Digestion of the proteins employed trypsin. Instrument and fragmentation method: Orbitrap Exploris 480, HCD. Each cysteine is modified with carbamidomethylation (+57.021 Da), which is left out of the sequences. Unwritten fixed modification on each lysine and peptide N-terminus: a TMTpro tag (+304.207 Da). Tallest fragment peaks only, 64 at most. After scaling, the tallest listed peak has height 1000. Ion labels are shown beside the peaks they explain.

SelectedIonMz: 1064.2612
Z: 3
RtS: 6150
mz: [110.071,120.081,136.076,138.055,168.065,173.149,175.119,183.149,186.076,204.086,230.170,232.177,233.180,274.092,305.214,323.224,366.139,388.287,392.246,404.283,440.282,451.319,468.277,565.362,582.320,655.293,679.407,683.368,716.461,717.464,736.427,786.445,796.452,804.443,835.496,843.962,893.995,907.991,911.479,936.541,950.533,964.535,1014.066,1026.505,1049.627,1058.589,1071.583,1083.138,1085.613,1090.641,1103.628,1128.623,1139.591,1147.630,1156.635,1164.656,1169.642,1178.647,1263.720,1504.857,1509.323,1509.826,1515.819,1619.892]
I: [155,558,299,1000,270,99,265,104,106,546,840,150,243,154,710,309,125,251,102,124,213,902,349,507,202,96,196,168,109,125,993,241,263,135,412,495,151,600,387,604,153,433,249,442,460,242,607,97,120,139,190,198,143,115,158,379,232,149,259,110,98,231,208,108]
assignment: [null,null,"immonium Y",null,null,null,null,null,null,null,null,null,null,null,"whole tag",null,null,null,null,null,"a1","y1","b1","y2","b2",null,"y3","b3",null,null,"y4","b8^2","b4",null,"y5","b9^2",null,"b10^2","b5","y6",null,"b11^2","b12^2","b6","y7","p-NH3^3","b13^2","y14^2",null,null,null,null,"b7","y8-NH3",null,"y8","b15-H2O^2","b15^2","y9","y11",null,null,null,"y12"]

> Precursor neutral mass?
The calculation (m/z − 1.00728) × 3 returns 3189.762 Da.

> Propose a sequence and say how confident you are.
YNTIDDLKDQIVDLTVGNNK
Est. probability: 99%
Close rivals: none found

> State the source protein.
Keratin, type I cytoskeletal 9 (KRT9, P35527), residues 205 to 224.

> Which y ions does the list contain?
y1, y2, y3, y4, y5, y6, y7, y8, y9, y11, y12 and y14.

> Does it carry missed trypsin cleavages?
1 left uncut: after K8.

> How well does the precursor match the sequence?
Compared with the calculated m/z (1064.2640), the error amounts to -2.7 ppm.